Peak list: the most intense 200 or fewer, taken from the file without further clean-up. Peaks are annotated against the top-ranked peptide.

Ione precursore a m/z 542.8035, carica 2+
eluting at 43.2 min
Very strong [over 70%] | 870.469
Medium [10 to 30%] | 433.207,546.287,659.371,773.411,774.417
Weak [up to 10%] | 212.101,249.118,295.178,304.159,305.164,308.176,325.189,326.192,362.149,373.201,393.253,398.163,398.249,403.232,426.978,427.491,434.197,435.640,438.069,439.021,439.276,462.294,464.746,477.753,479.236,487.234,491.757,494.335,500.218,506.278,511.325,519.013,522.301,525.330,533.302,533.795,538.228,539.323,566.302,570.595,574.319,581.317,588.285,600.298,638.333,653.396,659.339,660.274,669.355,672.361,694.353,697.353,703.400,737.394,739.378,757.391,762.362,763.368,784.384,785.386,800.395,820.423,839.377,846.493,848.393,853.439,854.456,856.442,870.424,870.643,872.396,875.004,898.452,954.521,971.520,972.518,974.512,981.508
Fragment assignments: y2 (304.159); y3 (433.207); y4 (546.287); y5 (659.371); y6 (773.411); y7 (870.469); y8 (971.520); b5 (539.323); y7-17 (853.439); y8-17(2+) (477.753); b5-17 (522.301); a5 (511.325); precursor-18(2+) (533.795); int. PN (212.101); int. PNI (325.189); int. PNI M+1 (326.192); y6 M+1 (774.417); y8 M+1 (972.518)
Assignment: LTPNIIEER, probability 0.99
Modifications: none; Elemental formula: C47H81N13O16; Calculated monoisotopic mass: 1083.5924 Da; Share of listed intensity explained: 74%; Bond coverage: 7 of 8; Protein: ATP-dependent Clp protease proteolytic subunit (clpP, A0A1M6RHV8); Precursor neutral mass: 1083.592 Da

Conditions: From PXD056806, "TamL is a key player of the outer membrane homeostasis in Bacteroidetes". Source organism: Flavobacterium johnsoniae. Experimental condition: medium: CYE medium. Proteins were proteolysed with trypsin. What were the spectra measured on? timsTOF Pro.